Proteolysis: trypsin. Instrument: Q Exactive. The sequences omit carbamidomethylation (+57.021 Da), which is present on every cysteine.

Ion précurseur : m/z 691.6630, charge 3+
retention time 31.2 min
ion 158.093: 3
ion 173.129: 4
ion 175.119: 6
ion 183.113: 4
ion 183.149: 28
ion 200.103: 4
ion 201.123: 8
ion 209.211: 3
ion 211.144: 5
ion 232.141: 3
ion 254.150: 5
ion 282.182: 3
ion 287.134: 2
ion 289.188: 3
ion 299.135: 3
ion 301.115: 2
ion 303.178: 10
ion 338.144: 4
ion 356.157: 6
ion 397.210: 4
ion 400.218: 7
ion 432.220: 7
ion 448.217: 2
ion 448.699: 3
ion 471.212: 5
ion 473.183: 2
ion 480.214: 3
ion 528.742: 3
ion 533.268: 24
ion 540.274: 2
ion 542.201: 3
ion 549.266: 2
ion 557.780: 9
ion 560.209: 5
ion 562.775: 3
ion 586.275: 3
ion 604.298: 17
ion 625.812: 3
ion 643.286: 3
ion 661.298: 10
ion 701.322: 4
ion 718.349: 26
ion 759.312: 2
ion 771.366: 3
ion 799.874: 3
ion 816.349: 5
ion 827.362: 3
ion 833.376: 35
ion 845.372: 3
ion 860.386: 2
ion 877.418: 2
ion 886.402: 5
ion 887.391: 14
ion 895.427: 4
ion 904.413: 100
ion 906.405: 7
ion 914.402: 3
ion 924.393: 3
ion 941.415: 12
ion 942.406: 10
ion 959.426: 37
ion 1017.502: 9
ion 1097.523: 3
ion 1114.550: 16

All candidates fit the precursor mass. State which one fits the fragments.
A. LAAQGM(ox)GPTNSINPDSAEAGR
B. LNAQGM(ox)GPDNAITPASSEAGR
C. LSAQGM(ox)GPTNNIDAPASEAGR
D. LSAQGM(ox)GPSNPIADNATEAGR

The peptide is LSAQGM(ox)GPSNPIADNATEAGR (D). b and y ions with a match: 5 for A, 4 for B, 7 for C and 15 for D.

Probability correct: 0.99
Marked peaks: y1 175.119 | y2 232.141 | y3 303.178 | y4 432.220 | y5 533.268 | y7 718.349 | y8 833.376 | y9 904.413 | y10 1017.502 | y11 1114.550 | y11^2 557.780 | b2 201.123 | b4 400.218 | b7 661.298 | b10 959.426 | y1-17 158.093 | y7-17 701.322 | y8-17 816.349 | y9-18 886.402 | y9-17 887.391 | y11-17 1097.523 | y11-17^2 549.266 | b2-18 183.113 | b3-18 254.150 | b7-18 643.286 | b10-64 895.427 | b10-18 941.415 | b10-17 942.406 | a2 173.129 | internal PI-28 183.149 | internal AQ 200.103 | internal PI 211.144 | internal PIA 282.182 | internal SAQ 287.134 | internal PSN 299.135 | internal ADN 301.115 | internal GPSN 356.157 | internal PIAD 397.210